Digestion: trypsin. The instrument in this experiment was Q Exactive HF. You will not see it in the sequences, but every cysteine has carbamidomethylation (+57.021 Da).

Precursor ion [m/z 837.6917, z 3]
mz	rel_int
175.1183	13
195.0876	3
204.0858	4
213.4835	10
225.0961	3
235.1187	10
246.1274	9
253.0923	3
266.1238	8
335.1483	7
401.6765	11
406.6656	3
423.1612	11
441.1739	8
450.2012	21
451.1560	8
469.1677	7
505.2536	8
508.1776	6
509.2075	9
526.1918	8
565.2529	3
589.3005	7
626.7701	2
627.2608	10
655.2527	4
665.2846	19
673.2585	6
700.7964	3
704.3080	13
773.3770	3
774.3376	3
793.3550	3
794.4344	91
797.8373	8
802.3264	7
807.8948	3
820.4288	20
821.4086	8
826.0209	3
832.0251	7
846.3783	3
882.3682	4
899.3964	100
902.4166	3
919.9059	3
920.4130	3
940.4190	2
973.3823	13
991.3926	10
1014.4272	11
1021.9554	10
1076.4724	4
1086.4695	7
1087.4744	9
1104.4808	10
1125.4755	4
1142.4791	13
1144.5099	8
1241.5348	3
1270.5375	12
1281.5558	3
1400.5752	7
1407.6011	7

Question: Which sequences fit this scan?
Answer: ESDHGFFGNIHQQDPHCAVCR [99%]

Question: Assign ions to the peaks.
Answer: {"y1": 175.1183, "y2": 335.1483, "y4": 505.2536, "y5": 665.2846, "y6++": 401.6765, "y7": 899.3964, "y7++": 450.2012, "y8": 1014.4272, "y9": 1142.4791, "y10": 1270.5375, "y11": 1407.6011, "y11++": 704.3080, "y14++": 846.3783, "y15++": 919.9059, "y17++": 1021.9554, "b4": 469.1677, "b5": 526.1918, "b6": 673.2585, "b9": 991.3926, "b10": 1104.4808, "b11": 1241.5348, "y7-NH3": 882.3682, "y10-H2O++": 626.7701, "y10-NH3++": 627.2608, "b4-H2O": 451.1560, "b5-H2O": 508.1776, "b6-H2O": 655.2527, "b7-H2O": 802.3264, "b9-H2O": 973.3823, "b10-H2O": 1086.4695, "b14-H2O++": 797.8373, "a4": 441.1739, "a10": 1076.4724, "p-NH3+++": 832.0251, "int(HG)": 195.0876, "int(DH-CO)": 225.0961, "int(PH)": 235.1187, "int(DH)": 253.0923, "int(HQ)": 266.1238, "int(HQQD)": 509.2075, "int(PHCAV)": 565.2529, "y15++ M+1": 920.4130, "b10-H2O M+1": 1087.4744}

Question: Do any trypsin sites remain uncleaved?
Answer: It has none.

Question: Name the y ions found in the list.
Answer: y1, y2, y4, y5, y6, y7, y8, y9, y10, y11, y14, y15 and y17.

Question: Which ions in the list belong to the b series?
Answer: b4, b5, b6, b9, b10 and b11.

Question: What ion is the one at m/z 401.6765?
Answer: The ion y6++ gives the peak at m/z 401.6765; it corresponds to the last 6 residues (HCAVCR), charge 2+.